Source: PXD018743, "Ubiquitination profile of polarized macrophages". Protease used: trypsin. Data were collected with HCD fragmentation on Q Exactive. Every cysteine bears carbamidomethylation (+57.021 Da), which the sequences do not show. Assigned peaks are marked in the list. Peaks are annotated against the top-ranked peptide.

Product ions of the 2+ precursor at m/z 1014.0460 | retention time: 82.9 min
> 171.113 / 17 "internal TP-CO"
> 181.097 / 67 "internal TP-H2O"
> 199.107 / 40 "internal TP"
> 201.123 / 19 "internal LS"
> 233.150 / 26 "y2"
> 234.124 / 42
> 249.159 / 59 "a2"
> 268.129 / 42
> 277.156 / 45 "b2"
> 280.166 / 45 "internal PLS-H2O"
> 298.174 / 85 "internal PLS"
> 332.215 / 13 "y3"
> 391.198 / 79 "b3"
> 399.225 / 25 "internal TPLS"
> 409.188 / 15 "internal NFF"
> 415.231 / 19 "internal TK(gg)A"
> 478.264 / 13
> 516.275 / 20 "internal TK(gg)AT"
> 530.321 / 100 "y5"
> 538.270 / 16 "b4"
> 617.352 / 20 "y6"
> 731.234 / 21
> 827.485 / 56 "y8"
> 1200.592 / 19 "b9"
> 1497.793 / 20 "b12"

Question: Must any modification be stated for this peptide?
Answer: Yes, the peptide has a diglycine remnant of ubiquitin on K7.

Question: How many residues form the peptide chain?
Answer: A total of 17 residues.

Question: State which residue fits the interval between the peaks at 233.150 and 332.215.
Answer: With a residue mass of 99.068, valine (V) matches the gap of 99.065.

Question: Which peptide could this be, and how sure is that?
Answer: YLNFFTK(gg)ATPLSPTVTL (firm, 99%)

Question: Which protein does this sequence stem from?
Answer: Proliferating cell nuclear antigen (Pcna, P17918), residues 211 to 227.

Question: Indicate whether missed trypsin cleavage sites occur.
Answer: Zero.

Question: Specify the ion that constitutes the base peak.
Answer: You are looking at y5 at m/z 530.321, which corresponds to the last 5 residues (PTVTL), charge 1+.